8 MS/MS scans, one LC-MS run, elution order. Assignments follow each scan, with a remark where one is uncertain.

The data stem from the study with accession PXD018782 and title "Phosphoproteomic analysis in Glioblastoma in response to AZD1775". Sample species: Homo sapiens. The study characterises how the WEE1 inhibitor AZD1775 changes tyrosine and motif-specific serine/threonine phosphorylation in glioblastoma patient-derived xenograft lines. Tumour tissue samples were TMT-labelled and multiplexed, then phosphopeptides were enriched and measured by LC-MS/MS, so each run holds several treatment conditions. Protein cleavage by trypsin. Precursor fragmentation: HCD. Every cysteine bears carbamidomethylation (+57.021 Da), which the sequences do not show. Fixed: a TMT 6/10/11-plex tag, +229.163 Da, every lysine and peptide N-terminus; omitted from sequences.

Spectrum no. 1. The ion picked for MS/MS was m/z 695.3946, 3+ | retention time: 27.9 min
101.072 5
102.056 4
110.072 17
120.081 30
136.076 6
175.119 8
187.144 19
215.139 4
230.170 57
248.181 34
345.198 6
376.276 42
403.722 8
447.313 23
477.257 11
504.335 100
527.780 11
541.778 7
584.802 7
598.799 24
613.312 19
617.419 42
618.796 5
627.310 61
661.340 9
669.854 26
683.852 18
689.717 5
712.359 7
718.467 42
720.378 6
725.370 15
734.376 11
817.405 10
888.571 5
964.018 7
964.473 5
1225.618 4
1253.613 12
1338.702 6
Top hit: DREGFFTNGLTLGAK
Est. probability: 99%
Alternatives: n/a
Elemental formula: C88[13C]8H152N22[15N]2O27 | Matched intensity: 78% | Source protein: Profilin-2 (PFN2, P35080) | Protein's organism: Homo sapiens | Stretches of unproven order: R2-T7
Peak identities: 102.056 -> imm. E, 120.081 -> imm. F, 187.144 -> int LT-CO, 215.139 -> int LT, 230.170 -> cleaved tag, 345.198 -> b(1), 376.276 -> y(1), 447.313 -> y(2), 504.335 -> y(3), 541.778 -> b(7)++, 598.799 -> b(8)++, 613.312 -> b(3)-NH3, 617.419 -> y(4), 618.796 -> b(9)-NH3++, 627.310 -> b(9)++, 683.852 -> b(10)++, 689.717 -> prec-NH3+++, 718.467 -> y(5), 725.370 -> b(11)-H2O++, 734.376 -> b(11)++, 817.405 -> b(5)-NH3, 888.571 -> y(7), 964.473 -> b(6)-NH3, 1225.618 -> a(9), 1253.613 -> b(9)

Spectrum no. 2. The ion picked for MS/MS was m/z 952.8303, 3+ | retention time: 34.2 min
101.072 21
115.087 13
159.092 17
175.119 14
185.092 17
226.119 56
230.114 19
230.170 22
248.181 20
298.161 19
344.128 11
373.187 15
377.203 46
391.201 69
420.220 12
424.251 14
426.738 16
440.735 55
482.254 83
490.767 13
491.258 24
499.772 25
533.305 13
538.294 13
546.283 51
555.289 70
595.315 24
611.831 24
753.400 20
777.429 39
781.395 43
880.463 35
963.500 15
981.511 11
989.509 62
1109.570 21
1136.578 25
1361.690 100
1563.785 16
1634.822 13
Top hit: GHNGWVTQIATTPQFPDMILSASR
Est. probability: 99%
Alternatives: n/a
Elemental formula: C124[13C]4H199N34[15N]O37S | Matched intensity: 87% | Source protein: Small ribosomal subunit protein RACK1 (RACK1, P63244) | Protein's organism: Homo sapiens | Stretches of unproven order: G1-H2, P13-Q14, P16-D17, M18-I19, S21-S23
Peak identities: 101.072 -> imm. Q, 159.092 -> imm. W, 175.119 -> y(1), 226.119 -> int PQ, 230.114 -> int TQ, 230.170 -> cleaved tag, 298.161 -> b(4)++, 344.128 -> int PDM, 373.187 -> int PQF, 391.201 -> b(5)++, 420.220 -> y(4), 424.251 -> b(2), 440.735 -> b(6)++, 482.254 -> b(7)-H2O++, 491.258 -> b(7)++, 533.305 -> y(5), 538.294 -> b(3), 546.283 -> b(8)-H2O++, 555.289 -> b(8)++, 595.315 -> b(4), 611.831 -> b(9)++, 753.400 -> a(5), 777.429 -> y(7), 781.395 -> b(5), 880.463 -> b(6), 963.500 -> b(7)-H2O, 981.511 -> b(7), 989.509 -> y(9), 1109.570 -> b(8), 1136.578 -> y(10), 1361.690 -> y(12), 1563.785 -> y(14), 1634.822 -> y(15)

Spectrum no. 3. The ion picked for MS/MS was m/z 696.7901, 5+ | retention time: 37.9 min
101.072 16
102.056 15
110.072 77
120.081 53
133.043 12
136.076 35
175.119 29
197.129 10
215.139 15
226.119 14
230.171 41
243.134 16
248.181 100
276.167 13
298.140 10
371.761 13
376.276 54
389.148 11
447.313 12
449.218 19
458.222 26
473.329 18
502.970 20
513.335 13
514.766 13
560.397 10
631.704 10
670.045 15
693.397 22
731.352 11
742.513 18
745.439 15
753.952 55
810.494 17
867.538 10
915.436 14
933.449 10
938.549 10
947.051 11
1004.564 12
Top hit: DGNASGTTLLEALDCILPPTRPTDKPLR
Est. probability: 90%
Alternatives: n/a
Elemental formula: C145[13C]8H257N39[15N]2O48S | Matched intensity: 41% | Stretches of unproven order: D1-G6, L9-L13, C15-I16, P18-D24, K25-L27
Peak identities: 102.056 -> imm. E, 133.043 -> imm. C(cam), 175.119 -> y(1), 197.129 -> int TL-H2O, 215.139 -> int TL, 230.171 -> cleaved tag, 243.134 -> int LE, 371.761 -> y(4)++, 389.148 -> int LDC, 502.970 -> y(11)+++, 631.704 -> y(14)+++, 670.045 -> y(15)+++, 731.352 -> b(6), 742.513 -> y(4), 745.439 -> y(11)-NH3++, 753.952 -> y(11)++, 810.494 -> y(12)++, 915.436 -> b(8)-H2O, 933.449 -> b(8), 947.051 -> y(14)++, 1004.564 -> y(15)++

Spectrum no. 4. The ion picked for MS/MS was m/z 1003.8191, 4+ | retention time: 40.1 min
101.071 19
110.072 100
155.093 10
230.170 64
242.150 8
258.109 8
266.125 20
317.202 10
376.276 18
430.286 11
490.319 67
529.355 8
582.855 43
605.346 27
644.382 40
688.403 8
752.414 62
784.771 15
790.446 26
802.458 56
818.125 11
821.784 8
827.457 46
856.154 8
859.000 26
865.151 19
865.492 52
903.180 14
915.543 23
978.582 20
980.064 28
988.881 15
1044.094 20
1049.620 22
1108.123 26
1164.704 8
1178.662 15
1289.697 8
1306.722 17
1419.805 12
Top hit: SIVDYKPNLDLLEQQHQLIQEALIFDNK
Est. probability: 99%
Alternatives: n/a
Elemental formula: C174[13C]12H298N41[15N]3O53 | Matched intensity: 91% | Source protein: Alpha-actinin-4 (ACTN4, O43707) | Protein's organism: Homo sapiens | Stretches of unproven order: Y5-K6, P7-N8, L9-D10
Peak identities: 101.071 -> imm. Q, 110.072 -> imm. H, 230.170 -> cleaved tag, 242.150 -> int QL, 258.109 -> int EQ, 266.125 -> int QH, 317.202 -> b(1), 376.276 -> y(1), 430.286 -> b(2), 490.319 -> y(2), 529.355 -> b(3), 582.855 -> b(6)++, 605.346 -> y(3), 644.382 -> b(4), 688.403 -> b(8)++, 752.414 -> y(4), 784.771 -> b(16)+++, 802.458 -> b(10)++, 827.457 -> b(17)+++, 859.000 -> b(11)++, 865.151 -> b(18)+++, 865.492 -> y(5), 915.543 -> b(12)++, 978.582 -> y(6), 980.064 -> b(13)++, 1044.094 -> b(14)++, 1049.620 -> y(7), 1108.123 -> b(15)++, 1164.704 -> b(6), 1178.662 -> y(8), 1289.697 -> y(9)-NH3, 1306.722 -> y(9), 1419.805 -> y(10)

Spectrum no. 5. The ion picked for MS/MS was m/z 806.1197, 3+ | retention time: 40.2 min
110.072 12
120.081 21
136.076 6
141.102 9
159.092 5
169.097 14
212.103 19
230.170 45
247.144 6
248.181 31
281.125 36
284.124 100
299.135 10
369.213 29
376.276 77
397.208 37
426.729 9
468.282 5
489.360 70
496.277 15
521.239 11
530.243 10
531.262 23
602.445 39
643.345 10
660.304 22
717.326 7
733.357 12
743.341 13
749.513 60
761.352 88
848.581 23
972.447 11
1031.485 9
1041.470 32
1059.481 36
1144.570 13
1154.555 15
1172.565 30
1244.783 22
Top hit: EGDETPNSIPADIVFIIK
Est. probability: 99%
Alternatives: n/a
Elemental formula: C104[13C]8H180N22[15N]2O34 | Matched intensity: 91% | Source protein: DnaJ homolog subfamily B member 4 (DNAJB4, Q9UDY4) | Protein's organism: Homo sapiens | Stretches of unproven order: E1-D3, P6-N7, P10-I13
Peak identities: 120.081 -> imm. F, 141.102 -> int PA-CO, 169.097 -> int PA, 212.103 -> int PN, 230.170 -> cleaved tag, 247.144 -> int VF, 281.125 -> int PNS-H2O, 284.124 -> int PAD, 299.135 -> int PNS, 369.213 -> int SIPA, 376.276 -> y(1), 397.208 -> int IPAD, 489.360 -> y(2), 496.277 -> int PADIV, 531.262 -> b(3), 602.445 -> y(3), 643.345 -> int PADIVF, 660.304 -> b(4), 733.357 -> a(5), 743.341 -> b(5)-H2O, 749.513 -> y(4), 761.352 -> b(5), 848.581 -> y(5), 972.447 -> b(7), 1031.485 -> a(8), 1041.470 -> b(8)-H2O, 1059.481 -> b(8), 1144.570 -> a(9), 1154.555 -> b(9)-H2O, 1172.565 -> b(9), 1244.783 -> y(9)

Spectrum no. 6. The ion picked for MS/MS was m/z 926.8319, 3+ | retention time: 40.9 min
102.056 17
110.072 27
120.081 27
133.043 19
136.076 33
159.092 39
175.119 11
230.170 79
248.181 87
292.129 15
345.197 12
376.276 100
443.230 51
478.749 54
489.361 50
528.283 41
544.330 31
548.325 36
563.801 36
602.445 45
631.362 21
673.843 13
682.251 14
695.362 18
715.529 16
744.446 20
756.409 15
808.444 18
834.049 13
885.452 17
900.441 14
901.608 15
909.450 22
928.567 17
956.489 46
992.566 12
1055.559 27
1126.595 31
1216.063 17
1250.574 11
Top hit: SINPDEAVAYGAAVQAAILM[+15.9949]GDK
Est. probability: 99%
Alternatives: n/a
Elemental formula: C116[13C]8H202N28[15N]2O39S | Matched intensity: 47% | Stretches of unproven order: S1-N3, P4-D5, Y10-A16, A17-I18, G21-D22
Peak identities: 102.056 -> imm. E, 136.076 -> imm. Y, 230.170 -> cleaved tag, 292.129 -> int AYG, 376.276 -> y(1), 544.330 -> b(3), 548.325 -> y(3), 631.362 -> y(4)-CH4SO, 695.362 -> y(4), 744.446 -> y(5)-CH4SO, 756.409 -> b(5), 808.444 -> y(5), 885.452 -> b(6), 928.567 -> y(7)-CH4SO, 956.489 -> b(7), 992.566 -> y(7), 1055.559 -> b(8), 1126.595 -> b(9)

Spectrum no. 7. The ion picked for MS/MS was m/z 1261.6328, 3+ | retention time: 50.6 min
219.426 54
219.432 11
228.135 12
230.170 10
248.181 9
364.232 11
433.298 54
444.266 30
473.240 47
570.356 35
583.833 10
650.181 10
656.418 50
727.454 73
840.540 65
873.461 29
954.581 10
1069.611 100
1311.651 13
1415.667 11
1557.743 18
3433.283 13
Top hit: VDIVAINDPFIDLNYM[+15.9949]VYMFQYDSTHGK
Est. probability: 50%
Alternatives: VDIVAINDPFIDLNYMVYM[+15.9949]FQYDSTHGK (prob. 35%)
Source protein: Glyceraldehyde-3-phosphate dehydrogenase (GAPDH, P04406) | Protein's organism: Homo sapiens
Peak identities, taking the likeliest candidate: 228.135 -> int IN, 230.170 -> cleaved tag, 433.298 -> y(2), 444.266 -> b(2), 473.240 -> int DPFI, 570.356 -> y(3), 656.418 -> b(4), 727.454 -> b(5), 840.540 -> b(6), 873.461 -> y(6), 954.581 -> b(7), 1069.611 -> b(8), 1311.651 -> y(9)

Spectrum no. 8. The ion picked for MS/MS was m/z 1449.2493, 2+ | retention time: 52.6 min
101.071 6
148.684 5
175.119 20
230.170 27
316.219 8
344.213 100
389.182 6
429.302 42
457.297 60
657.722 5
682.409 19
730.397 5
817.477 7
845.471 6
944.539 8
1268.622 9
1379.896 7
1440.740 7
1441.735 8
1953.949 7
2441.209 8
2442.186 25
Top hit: NLPQYVSNELLEEAFSVFGQVER
Est. probability: 90%
Alternatives: n/a
Elemental formula: C128[13C]4H202N31[15N]O41 | Matched intensity: 86% | Source protein: Non-POU domain-containing octamer-binding protein (NONO, Q15233) | Protein's organism: Homo sapiens | Stretches of unproven order: P3-Q4, S7-E12, E13-E22
Peak identities: 101.071 -> imm. Q, 175.119 -> y(1), 230.170 -> cleaved tag, 316.219 -> a(1), 344.213 -> b(1), 389.182 -> int PQY, 429.302 -> a(2), 457.297 -> b(2), 682.409 -> b(4), 817.477 -> a(5), 845.471 -> b(5), 944.539 -> b(6), 1268.622 -> y(11), 1440.740 -> prec-NH3++, 1953.949 -> y(17), 2441.209 -> y(21)